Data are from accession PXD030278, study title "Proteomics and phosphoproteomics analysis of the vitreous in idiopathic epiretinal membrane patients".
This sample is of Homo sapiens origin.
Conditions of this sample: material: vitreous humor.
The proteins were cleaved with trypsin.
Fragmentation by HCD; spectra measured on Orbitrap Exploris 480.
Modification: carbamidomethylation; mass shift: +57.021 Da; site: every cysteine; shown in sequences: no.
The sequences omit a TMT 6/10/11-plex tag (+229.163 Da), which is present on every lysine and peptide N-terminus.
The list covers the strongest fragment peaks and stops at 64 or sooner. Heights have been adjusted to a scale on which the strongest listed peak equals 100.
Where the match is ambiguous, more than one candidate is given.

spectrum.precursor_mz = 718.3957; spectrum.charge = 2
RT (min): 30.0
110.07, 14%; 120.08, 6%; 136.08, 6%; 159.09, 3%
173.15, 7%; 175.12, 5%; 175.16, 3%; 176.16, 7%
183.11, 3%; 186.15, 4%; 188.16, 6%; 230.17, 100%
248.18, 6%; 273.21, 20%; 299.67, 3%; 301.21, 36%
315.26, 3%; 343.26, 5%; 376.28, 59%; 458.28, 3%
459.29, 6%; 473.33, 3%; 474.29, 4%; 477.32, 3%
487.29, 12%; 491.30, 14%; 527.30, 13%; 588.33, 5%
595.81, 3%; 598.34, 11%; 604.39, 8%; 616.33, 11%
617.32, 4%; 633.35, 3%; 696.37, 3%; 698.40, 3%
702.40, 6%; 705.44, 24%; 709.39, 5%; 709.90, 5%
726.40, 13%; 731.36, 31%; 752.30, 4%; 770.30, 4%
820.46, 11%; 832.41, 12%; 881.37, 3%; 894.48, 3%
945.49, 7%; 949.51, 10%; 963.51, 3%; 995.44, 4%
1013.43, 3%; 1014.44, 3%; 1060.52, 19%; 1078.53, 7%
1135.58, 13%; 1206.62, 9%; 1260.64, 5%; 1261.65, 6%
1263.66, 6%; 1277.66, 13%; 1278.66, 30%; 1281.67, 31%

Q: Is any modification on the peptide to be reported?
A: Negative.

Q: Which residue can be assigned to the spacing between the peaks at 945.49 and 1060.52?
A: The peaks are 115.03 apart, matching aspartate (D) with residue mass 115.03.

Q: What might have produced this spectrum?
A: AWEDTLDK (prob. 99%)

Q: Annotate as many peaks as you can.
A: y1 376.28, y2 491.30, y4 705.44, y5 820.46, y6 949.51, y7 1135.58, b1 301.21, b2 487.29, b3 616.33, b4 731.36, b5 832.41, b6 945.49, b7 1060.52, a1 273.21, a2 459.29, a3 588.33, prec-H2O^2 709.39, immonium W 159.09, intact tag 230.17

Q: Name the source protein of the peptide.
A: Extracellular matrix protein 1 (ECM1, Q16610), residues 361 to 368.

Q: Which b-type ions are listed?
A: b1, b2, b3, b4, b5, b6 and b7.